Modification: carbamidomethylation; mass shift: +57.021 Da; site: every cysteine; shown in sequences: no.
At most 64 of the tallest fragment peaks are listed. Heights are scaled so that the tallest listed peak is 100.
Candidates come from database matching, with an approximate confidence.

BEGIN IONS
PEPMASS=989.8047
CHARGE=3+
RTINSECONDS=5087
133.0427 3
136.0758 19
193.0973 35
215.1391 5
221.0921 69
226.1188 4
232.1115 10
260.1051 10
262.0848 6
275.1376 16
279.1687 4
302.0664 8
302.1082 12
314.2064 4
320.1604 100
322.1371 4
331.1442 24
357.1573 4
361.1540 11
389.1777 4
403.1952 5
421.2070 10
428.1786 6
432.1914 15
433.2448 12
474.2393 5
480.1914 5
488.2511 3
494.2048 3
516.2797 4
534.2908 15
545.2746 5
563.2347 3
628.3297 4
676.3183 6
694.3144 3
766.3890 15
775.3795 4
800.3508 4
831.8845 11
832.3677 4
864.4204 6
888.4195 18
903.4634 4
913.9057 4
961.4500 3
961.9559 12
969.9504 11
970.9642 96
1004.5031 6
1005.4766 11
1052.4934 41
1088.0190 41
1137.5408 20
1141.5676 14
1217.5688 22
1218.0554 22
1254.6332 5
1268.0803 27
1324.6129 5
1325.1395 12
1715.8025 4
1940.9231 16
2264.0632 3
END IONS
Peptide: GYVLTCVAYPQSDCVIHTHKETELF - secure, 99%
Modified residues: only the fixed ones
Intensity explained: 80%
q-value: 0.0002
Protein match: Ferredoxin-3, chloroplastic (FD3, Q9ZQG8)
Position in protein: 131-155
Protein's organism: Arabidopsis thaliana
Order not fixed by the main ion series: G1-Y2, P10-Q11, S12-V15, K20-E23, L24-F25
Annotated peaks:
  133.0427 imm(C(cam))
  136.0758 imm(Y)
  193.0973 a2
  215.1391 int(LT)
  221.0921 b2
  226.1188 int(PQ)
  232.1115 int(CV-CO)
  260.1051 int(CV)
  262.0848 int(TC)
  279.1687 y2
  314.2064 int(VLT)
  320.1604 b3
  331.1442 int(CVA)
  361.1540 int(TCV)
  428.1786 int(PQSD)
  432.1914 int(TCVA)
  433.2448 b4
  474.2393 int(VLTC)
  494.2048 int(CVAY)
  516.2797 b5-H2O
  534.2908 b5
  676.3183 b6-H2O
  694.3144 b6
  766.3890 y6
  775.3795 b7-H2O
  864.4204 b8
  903.4634 y7
  913.9057 y15-NH3²⁺
  961.9559 y16-H2O²⁺
  970.9642 y16²⁺
  1004.5031 y8
  1052.4934 y17²⁺
  1088.0190 y18²⁺
  1137.5408 y19²⁺
  1141.5676 y9
  1217.5688 y20²⁺
  1254.6332 y10
  1268.0803 y21²⁺
  1324.6129 y22²⁺
  1715.8025 y14
  1940.9231 y16

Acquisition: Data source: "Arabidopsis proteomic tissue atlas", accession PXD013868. Sample source (organism): Arabidopsis thaliana. Experimental condition: strain: Columbia-0; genotype: wild type. Digestion of the proteins employed trypsin. Instrument: Q Exactive HF (fragmentation by HCD).